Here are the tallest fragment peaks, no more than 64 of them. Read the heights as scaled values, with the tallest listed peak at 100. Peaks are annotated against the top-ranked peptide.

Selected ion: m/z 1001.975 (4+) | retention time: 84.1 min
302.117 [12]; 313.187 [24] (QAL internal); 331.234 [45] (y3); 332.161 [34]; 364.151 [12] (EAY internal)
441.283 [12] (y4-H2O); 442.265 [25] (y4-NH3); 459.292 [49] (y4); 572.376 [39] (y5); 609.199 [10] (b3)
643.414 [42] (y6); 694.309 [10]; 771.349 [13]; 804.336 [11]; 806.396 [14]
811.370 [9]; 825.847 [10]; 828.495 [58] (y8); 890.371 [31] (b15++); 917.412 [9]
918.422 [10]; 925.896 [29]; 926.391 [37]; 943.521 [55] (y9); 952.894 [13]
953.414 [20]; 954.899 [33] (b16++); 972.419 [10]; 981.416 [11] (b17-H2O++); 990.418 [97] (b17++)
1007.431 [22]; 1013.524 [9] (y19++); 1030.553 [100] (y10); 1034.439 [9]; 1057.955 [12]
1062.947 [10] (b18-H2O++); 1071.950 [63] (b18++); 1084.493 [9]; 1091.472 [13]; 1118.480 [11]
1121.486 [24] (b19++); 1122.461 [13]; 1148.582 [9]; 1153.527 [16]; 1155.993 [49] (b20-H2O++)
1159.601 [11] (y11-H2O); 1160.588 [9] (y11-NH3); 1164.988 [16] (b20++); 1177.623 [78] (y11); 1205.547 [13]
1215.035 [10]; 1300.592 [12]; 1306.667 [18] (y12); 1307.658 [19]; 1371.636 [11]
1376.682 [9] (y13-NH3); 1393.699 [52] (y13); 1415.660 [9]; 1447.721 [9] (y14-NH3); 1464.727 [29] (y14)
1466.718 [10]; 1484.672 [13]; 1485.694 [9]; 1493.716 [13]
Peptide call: SLC[Glutathione]AFGGLDAVTHAMEAYVSVLASEFSDGQALQALK
Confidence: 85%
Runners-up: something else (15%)
Modified residues: glutathionylation on C3
Elemental formula: C173H270N44O59S3
Theoretical neutral mass: 4003.8642 Da
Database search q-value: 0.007
Protein's organism: Escherichia coli

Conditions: In terms of species, the sample is from Escherichia coli. Digestion enzyme: trypsin. Fragment spectra were generated by HCD and measured on Q Exactive.